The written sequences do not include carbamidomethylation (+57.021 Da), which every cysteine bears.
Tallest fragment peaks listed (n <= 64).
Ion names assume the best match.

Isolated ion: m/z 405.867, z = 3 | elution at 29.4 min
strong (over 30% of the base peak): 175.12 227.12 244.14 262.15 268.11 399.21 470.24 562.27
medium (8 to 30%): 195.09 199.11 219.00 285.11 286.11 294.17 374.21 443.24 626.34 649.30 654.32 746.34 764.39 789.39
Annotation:
mz,ion
175.12,y1 +R
262.15,y2 +S
399.21,y3 +H
562.27,y4 +Y
649.30,y5 +S
244.14,b2 +SR
470.24,b4 +PE
654.32,b6 +PS
227.12,b2-NH3
Plausible peptides:
1. SRPEPSYHSR - very strong
Modifications: none | Matched intensity: 70% | Cleavages seen: 7 of 9 | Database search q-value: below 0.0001 | Protein: Protein Smaug homolog 2 (SAMD4B, Q5PRF9) | Protein positions: 160-169 | Neutral mass: 1214.579 Da

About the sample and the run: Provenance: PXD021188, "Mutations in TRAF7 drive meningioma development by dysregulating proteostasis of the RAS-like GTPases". The biological source of the sample is Homo sapiens. Sample conditions: material: primary meningeal cells; extract: tryptic digest, total proteome. The digest was prepared with trypsin. MS/MS acquired on Q Exactive HF.